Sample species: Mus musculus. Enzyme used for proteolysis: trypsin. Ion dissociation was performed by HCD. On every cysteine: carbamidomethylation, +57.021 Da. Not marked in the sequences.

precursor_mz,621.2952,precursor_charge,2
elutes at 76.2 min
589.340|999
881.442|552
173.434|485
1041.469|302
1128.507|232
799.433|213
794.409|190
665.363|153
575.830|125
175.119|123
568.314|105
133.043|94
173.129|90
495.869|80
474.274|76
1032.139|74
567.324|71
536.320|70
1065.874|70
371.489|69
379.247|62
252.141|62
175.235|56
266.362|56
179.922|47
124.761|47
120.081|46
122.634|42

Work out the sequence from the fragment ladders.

A precursor at m/z 621.2952 with charge 2+ means a neutral mass of 1240.576 Da.

y series, read from the C-terminus, beginning at water plus a proton (19.018):
y1 175.119: +156.101 = R
y? 536.320: +361.201 = a gap, left open
y? 665.363: +129.043 = E
y? 794.409: +129.046 = E
y? 881.442: +87.033 = S
y? 1041.469: +160.027 = C(+57.02)
y? 1128.507: +87.038 = S
Beyond the last y ion, up to the whole peptide (MH+): 113.08 = L/I

What the steps support is LSCSEE[361.201 Da]R; they leave the rest open. I and L are not distinguished.

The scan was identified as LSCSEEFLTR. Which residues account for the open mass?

- FLT: calculated 361.200, observed 361.201
Its calculated mass is 1240.576 Da, and the precursor gives 1240.576.

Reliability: 99%
Peak assignments:
175.119,y1 +R
536.320,y4 +FLT
665.363,y5 +E
794.409,y6 +E
881.442,y7 +S
1041.469,y8 +C
1128.507,y9 +S
173.129,a2
120.081,imm F
133.043,imm C(cam)